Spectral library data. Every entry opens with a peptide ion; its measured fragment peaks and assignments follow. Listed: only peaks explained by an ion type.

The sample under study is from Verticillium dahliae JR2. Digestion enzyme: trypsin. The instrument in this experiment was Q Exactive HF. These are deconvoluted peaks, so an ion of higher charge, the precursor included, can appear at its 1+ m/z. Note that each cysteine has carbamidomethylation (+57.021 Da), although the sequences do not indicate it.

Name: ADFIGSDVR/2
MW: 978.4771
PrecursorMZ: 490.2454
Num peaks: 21
72.082 4 immonium V
86.097 26 immonium L/I
120.081 100 immonium F
158.092 2 y1-NH3
159.076 6 a2
175.119 17 y1
187.072 14 b2
233.165 25 int FI-CO
257.160 2 y2-NH3
260.087 2 int GSD
261.159 4 int FI
274.188 74 y2
334.140 20 b3
389.210 1 y3
476.245 2 y4
515.257 1 y5-H2O
516.238 1 y5-NH3
533.269 95 y5
646.352 36 y6
793.418 8 y7
908.438 1 y8
Probability correct: 99%

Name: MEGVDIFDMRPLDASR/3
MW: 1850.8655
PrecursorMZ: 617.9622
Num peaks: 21
175.119 7 y1
201.124 4 int DI-CO
229.119 1 int DI
233.096 24 a2
245.125 1 y2-NH3
261.090 17 b2
272.124 5 int GVD
318.112 13 b3
333.188 28 y3
401.166 1 int EGVD
530.764 3 y9 2+
658.354 15 y6
928.462 1 y8-NH3
945.494 58 y8
1190.553 7 y10-NH3
1207.589 10 y10
1320.676 32 y11
1435.703 40 y12
1591.791 100 y14
1702.818 12 y15-H2O
1720.833 38 y15
Probability correct: 99%

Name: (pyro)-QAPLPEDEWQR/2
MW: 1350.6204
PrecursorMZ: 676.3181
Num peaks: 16
158.092 2 y1-NH3
159.092 3 immonium W
175.119 13 y1
183.149 22 int PL-CO
199.107 7 int PE-CO
211.144 3 int PL
227.103 7 int PE
280.129 38 b3
342.129 5 int PED
489.257 6 y3
618.298 11 y4
733.324 21 y5
844.360 1 y6-H2O
862.374 16 y6
942.404 2 y7-NH3
959.423 100 y7
Probability correct: 99%

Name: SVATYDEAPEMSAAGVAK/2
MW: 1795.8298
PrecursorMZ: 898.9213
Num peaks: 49
129.103 3 y1-H2O
136.076 8 immonium Y
145.098 1 int AT-CO
147.113 3 y1
159.113 20 a2
173.093 7 int AT
187.108 22 b2
218.151 6 y2
227.104 3 int PE
237.124 5 int TY-CO
245.077 3 int DE
258.145 11 b3
265.117 1 int TY
279.098 5 int YD
298.141 1 int EAP
316.113 6 int DEA
341.183 12 b4-H2O
358.143 4 int PEM
359.194 7 b4
374.240 9 y4
380.144 6 int TYD
408.142 3 int YDE
445.177 2 int PEMS
445.278 9 y5
451.183 5 int ATYD
479.178 2 int YDEA
480.745 3 y10 2+
504.246 4 b5-H2O
509.186 3 int TYDE
516.212 1 int PEMSA
516.313 5 y6
587.248 4 int PEMSAA
603.346 6 y7
619.274 2 b6-H2O
637.274 1 b6
734.389 7 y8
748.315 3 b7-H2O
819.355 3 b8-H2O
863.429 3 y9
942.478 1 y10-H2O
960.483 100 y10
1031.522 30 y11
1142.542 3 y12-H2O
1160.558 15 y12
1257.563 1 y13-H2O
1275.588 32 y13
1438.659 14 y14
1539.698 8 y15
1610.728 3 y16
Probability correct: 99%